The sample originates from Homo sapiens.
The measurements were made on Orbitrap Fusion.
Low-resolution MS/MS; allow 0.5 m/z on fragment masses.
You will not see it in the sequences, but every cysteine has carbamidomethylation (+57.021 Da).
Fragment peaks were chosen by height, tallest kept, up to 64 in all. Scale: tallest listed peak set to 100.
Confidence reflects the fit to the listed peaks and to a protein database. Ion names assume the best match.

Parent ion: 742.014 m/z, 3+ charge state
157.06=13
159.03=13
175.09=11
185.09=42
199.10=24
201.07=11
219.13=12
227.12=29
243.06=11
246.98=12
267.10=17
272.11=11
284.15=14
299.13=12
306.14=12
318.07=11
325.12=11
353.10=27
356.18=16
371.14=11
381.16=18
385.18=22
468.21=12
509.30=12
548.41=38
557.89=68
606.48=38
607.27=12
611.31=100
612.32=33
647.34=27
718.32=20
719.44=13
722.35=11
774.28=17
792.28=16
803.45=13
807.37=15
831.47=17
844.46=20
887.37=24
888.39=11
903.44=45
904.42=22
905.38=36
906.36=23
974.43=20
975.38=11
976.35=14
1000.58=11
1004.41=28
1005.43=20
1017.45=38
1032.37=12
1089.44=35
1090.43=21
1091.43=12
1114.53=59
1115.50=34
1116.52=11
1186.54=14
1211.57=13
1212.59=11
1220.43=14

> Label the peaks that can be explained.
y1 +R[Label:13C(6)15N(4)]: 185.09
y2 +S: 272.11
y3 +I: 385.18
y5 +PE: 611.31
y5^2+: 306.14
y7 +YE: 903.44
y8 +A: 974.43
y9 +D: 1089.44
y10 +M: 1220.43
b7: 792.28
b8 +L: 905.38
b9 +V: 1004.41
b14^2+: 807.37
y6-H2O: 722.35
b7-H2O: 774.28
b8-H2O: 887.37
a2: 267.10
y5 M+1: 612.32
b8-H2O M+1: 888.39
y7 M+1: 904.42
b8 M+1: 906.36
y8 M+1: 975.38
b9 M+1: 1005.43
y9 M+1: 1090.43

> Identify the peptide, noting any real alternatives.
FFDHSGTLVMDAYEPEISR[Label:13C(6)15N(4)] [0.99]

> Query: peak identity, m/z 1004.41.
m/z 1004.41 is due to b9, that is, the first 9 residues (FFDHSGTLV), charge 1+.

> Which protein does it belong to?
Signal peptidase complex subunit 2 (SPCS2, Q15005), residues 196 to 214.

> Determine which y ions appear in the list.
y1, y2, y3, y5, y7, y8, y9 and y10.

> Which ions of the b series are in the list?
b7, b8, b9 and b14.